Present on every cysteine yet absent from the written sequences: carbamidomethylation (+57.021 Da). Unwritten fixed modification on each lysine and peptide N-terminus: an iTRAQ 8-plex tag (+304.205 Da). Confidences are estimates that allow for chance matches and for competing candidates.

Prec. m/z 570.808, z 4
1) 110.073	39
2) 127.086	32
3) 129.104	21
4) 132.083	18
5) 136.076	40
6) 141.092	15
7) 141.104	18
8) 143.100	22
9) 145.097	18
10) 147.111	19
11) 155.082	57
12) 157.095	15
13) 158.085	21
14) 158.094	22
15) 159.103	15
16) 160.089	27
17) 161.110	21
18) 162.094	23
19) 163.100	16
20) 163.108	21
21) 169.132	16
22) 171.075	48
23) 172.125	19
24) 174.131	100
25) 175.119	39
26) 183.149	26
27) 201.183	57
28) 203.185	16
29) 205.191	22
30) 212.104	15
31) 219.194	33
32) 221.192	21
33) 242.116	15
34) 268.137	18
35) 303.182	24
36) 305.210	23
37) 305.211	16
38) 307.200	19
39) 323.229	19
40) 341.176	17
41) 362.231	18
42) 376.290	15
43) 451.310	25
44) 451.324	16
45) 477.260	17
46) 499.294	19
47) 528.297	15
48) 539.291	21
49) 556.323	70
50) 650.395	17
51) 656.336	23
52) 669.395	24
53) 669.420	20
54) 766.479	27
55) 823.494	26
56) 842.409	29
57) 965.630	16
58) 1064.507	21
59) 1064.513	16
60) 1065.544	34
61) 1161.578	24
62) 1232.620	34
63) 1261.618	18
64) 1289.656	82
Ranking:
1. SGDRGETGPAGPAGPIGPVGAR (high, 90%)
Modifications: only the fixed ones
Theoretical neutral mass: 2279.1925 Da
Bonds covered: 10 of 21
Protein: Collagen type I alpha 1 chain (COL1A1, A0ABI7YWL3)
Residues: 1060-1081
Taxon: Felis catus
Peak identities:
  158.09 y1-NH3
  175.12 y1
  303.18 y3
  305.21 whole tag
  499.29 y5
  539.29 y6-NH3
  556.32 y6
  669.40 y7
  823.49 y9
  1064.51 b8
  1161.58 b9
  1232.62 b10
  1289.66 b11

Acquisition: Taxonomy: Felis catus. Experimental condition: time: 7 days post-infection. Proteins were subjected to digestion with trypsin. Instrument used: TripleTOF 5600.